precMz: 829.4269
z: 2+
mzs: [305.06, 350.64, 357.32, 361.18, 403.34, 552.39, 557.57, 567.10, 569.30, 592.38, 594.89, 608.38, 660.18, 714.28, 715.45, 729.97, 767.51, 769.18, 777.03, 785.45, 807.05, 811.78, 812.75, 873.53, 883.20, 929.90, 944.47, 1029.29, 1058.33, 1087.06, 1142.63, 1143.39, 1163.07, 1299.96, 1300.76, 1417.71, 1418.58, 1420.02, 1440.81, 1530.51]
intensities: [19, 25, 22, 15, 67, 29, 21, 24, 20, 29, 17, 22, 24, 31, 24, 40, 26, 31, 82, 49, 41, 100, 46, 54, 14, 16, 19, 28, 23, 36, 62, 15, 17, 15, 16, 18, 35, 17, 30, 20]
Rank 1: (+26.02)-TIAEC(+57.02)LADELINAAK (prob. 85%); or anything else (prob. 15%)
Modifications: an acetaldehyde adduct on the N-terminus and carbamidomethylation on C5
Theoretical neutral mass: 1656.8393 Da
Bond coverage: 7 of 14
From protein: Small ribosomal subunit protein uS7 (RPS5, P46782)
Location: 168-182
Organism: Homo sapiens
Stretches of unproven order: T1-I2, A3-L6, D8-E9, N12-A13, A14-K15
Explained peaks: y4 at 403.34 | b6 at 714.28 | b7-H2O at 767.51 | b7 at 785.45 | y8 at 873.53 | y9 at 944.47 | b9 at 1029.29 | b10 at 1142.63 | y13 at 1417.71 | b13 at 1440.81

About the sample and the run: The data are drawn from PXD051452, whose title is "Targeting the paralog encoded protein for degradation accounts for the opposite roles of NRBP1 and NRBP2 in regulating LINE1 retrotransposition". Origin (species): Homo sapiens. Sample details: strain: MCF-7; material: cells; extract: immunoprecipitate, in-gel trypsin digest. Cleavage enzyme: trypsin. Expect fragment mass errors of up to 0.5 m/z.